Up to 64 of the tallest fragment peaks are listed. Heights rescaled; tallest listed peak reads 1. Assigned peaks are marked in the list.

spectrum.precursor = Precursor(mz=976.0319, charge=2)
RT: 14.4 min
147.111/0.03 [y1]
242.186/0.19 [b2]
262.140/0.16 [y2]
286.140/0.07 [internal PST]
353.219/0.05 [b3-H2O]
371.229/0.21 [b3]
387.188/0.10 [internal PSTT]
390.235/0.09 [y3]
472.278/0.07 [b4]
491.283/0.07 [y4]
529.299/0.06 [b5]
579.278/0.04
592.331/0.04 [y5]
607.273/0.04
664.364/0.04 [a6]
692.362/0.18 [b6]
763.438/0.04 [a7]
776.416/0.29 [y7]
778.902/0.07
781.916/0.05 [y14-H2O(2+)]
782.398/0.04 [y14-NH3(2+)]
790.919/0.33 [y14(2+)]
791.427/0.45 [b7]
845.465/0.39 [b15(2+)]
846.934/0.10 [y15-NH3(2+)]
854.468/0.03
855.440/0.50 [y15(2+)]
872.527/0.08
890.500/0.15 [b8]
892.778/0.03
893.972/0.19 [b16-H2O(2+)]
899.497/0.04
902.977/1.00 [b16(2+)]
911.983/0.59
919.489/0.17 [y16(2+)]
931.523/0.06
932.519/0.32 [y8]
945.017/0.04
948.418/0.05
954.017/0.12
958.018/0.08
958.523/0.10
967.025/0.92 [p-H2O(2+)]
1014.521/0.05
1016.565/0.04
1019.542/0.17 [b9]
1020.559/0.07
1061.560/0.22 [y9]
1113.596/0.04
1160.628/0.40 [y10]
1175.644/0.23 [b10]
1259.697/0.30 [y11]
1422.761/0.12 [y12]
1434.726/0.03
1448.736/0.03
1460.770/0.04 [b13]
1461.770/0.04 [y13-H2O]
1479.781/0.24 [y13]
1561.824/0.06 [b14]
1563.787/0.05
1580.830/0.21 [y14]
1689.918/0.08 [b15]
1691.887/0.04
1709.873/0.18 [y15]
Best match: LKETGYVVERPSTTKDK, 99%
PTMs: none | Precursor mass error: +3.6 ppm | Intensity explained: 83% | Cleavages seen: 15 of 16 | Protein match: Bcl-2-associated transcription factor 1 (BCLAF1, Q9NYF8) | Location: 461-477 | Residues whose order the peaks leave open: P11-S12

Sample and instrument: Source species: Homo sapiens. Experimental condition: strain: HEK293T; material: cells; treatment: control immunoprecipitation. Protein cleavage by trypsin. MS/MS fragmentation: HCD.